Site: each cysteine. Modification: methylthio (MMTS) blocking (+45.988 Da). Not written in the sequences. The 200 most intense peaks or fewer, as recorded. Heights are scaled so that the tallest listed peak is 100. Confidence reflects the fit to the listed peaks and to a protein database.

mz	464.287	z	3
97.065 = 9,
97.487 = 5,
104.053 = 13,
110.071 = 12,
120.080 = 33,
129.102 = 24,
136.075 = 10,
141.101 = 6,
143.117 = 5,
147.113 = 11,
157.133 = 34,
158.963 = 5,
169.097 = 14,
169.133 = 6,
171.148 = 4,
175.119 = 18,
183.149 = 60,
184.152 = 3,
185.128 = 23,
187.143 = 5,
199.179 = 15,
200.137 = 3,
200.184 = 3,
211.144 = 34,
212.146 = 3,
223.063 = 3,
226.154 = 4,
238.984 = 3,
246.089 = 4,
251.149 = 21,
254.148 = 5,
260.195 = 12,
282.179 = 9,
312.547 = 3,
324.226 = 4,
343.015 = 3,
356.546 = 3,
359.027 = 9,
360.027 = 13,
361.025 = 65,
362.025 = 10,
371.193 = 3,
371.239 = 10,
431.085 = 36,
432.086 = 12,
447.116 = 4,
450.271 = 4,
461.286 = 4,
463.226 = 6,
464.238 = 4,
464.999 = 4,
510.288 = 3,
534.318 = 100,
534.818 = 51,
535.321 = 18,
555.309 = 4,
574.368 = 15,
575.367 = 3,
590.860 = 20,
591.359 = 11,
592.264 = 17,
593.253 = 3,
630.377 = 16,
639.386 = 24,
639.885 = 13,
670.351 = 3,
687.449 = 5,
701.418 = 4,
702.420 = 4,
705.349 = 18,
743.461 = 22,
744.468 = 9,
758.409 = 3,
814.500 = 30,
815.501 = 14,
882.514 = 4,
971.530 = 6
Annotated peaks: 175.119: y1, 183.149: a2, 184.152: a2 iso1, 211.144: b2, 212.146: b2 iso1, 282.179: internal-LPA, 324.226: b3, 356.546: y9^3+, 450.271: y7^2+, 510.288: internal-PAIVE, 534.318: y9^2+, 534.818: y9^2+ iso1, 535.321: y9^2+ iso2, 590.860: y10^2+, 591.359: y10^2+ iso1, 630.377: y11-H2O^2+, 639.386: y11^2+, 639.885: y11^2+ iso1, 882.514: y7-NH3
Proposed peptide: LPLPAIVEINRR (highly likely)
Chemical formula: C63H111N19O16; Intensity explained: 38%; Bonds covered: 5 of 11; Protein match: Glycerol-3-phosphate O-acyltransferase 2 (GPT2, P36148)

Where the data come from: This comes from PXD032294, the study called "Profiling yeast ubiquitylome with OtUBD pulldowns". Organism of origin: Saccharomyces cerevisiae. Sample details: material: whole cell lysate, affinity pulldown eluate; medium: YPD; time: mid-exponential phase. The digest was prepared with trypsin. Note that the instrument was Q Exactive.